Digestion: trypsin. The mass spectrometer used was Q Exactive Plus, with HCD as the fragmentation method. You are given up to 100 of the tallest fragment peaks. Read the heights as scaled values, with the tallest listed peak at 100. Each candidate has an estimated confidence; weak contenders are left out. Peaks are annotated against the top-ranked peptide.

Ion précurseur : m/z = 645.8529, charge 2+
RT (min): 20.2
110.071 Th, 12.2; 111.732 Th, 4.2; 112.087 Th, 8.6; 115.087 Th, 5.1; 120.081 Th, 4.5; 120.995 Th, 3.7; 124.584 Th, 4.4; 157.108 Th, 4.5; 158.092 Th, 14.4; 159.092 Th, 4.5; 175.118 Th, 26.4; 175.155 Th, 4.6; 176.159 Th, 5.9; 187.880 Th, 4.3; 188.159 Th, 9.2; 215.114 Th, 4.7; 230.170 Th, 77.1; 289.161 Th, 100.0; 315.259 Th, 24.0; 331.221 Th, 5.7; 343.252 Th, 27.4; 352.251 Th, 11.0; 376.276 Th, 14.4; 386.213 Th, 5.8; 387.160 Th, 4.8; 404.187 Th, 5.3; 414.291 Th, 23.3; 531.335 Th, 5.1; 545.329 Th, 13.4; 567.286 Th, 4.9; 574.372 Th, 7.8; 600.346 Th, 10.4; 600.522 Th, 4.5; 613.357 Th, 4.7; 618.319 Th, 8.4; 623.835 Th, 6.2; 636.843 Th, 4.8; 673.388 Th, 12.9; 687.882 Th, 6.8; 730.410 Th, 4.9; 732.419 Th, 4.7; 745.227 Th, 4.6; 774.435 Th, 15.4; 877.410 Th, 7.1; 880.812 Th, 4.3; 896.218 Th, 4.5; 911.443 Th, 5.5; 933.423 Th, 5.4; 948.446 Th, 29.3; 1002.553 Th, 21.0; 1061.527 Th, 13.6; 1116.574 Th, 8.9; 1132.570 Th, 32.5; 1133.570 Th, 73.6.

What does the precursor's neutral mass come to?
1289.691 Da, i.e. (m/z − 1.00728) × 2.

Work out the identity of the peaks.
175.118 -> y1; 289.161 -> y3; 404.187 -> y4; 618.319 -> y6; 877.410 -> y8; 948.446 -> y9; 343.252 -> b1; 414.291 -> b2; 545.329 -> b3; 673.388 -> b4; 774.435 -> b5; 1002.553 -> b7; 157.108 -> y1-H2O; 158.092 -> y1-NH3; 215.114 -> y2-NH3; 387.160 -> y4-NH3; 315.259 -> a1; 636.843 -> parent-H2O^2; 112.087 -> imm R-NH3; 230.170 -> intact tag

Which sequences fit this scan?
(+229.16)-IAMQTLDGGR, confident

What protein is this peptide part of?
Short-chain specific acyl-CoA dehydrogenase, mitochondrial (ACADS, Q5ZL56), residues 267 to 276.